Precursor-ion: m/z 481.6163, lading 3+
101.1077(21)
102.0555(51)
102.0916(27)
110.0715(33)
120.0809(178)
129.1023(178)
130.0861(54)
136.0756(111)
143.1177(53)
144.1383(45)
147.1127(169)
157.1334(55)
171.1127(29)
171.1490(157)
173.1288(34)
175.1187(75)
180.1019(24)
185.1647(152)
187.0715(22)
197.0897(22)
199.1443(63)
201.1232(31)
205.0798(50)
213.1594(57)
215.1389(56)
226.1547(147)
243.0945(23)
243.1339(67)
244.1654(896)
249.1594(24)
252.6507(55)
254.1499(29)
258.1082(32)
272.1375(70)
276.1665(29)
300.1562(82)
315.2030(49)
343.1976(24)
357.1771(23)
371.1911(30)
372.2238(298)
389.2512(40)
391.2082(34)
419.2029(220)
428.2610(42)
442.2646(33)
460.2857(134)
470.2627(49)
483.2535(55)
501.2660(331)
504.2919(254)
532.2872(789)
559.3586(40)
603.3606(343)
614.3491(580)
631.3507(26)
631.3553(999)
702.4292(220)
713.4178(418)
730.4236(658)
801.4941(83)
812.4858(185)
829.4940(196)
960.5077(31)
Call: RDFIVVVLEGAPK, 0.99
Modified residues: none | Molecular formula: C67H111N17O18 | Precursor error: -1.5 ppm | Bond coverage: 11 of 12 | Protein: Uncharacterized protein isoform X1 (mgarpa, A0A8M3AS86) | Protein positions: 607-619 | Residues whose order the peaks leave open: R1-D2
Interpreted peaks: 631.3553 b5, 244.1654 y2, 532.2872 b4, 730.4236 b6, 614.3491 y6, 713.4178 y7, 603.3606 a5, 501.2660 y5, 372.2238 y4, 504.2919 a4, 419.2029 b3, 702.4292 a6, 829.4940 b7, 812.4858 y8, 120.0809 imm. F, 129.1023 y1-H2O, 147.1127 y1, 171.1490 int VV-CO, 185.1647 int IV-CO, 226.1547 y2-H2O, 801.4941 a7, 300.1562 int LEG, 272.1375 b2, 243.1339 int LE, 199.1443 int VV, 213.1594 int IV, 215.1389 int LE-CO, 483.2535 y5-H2O, 130.0861 y1-NH3, 102.0555 imm. E, 315.2030 y3, 391.2082 a3, 258.1082 int EGA, 371.1911 int LEGA, 187.0715 int EG, 101.1077 imm. K

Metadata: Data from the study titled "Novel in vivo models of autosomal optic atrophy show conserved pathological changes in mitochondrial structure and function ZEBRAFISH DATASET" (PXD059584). Source species: Danio rerio. Sample conditions: material: larval heads. enzyme=trypsin. Data were collected on Q Exactive. Peaks come from MaxQuant's processed lists, in which most multiply charged fragments are given as 1+.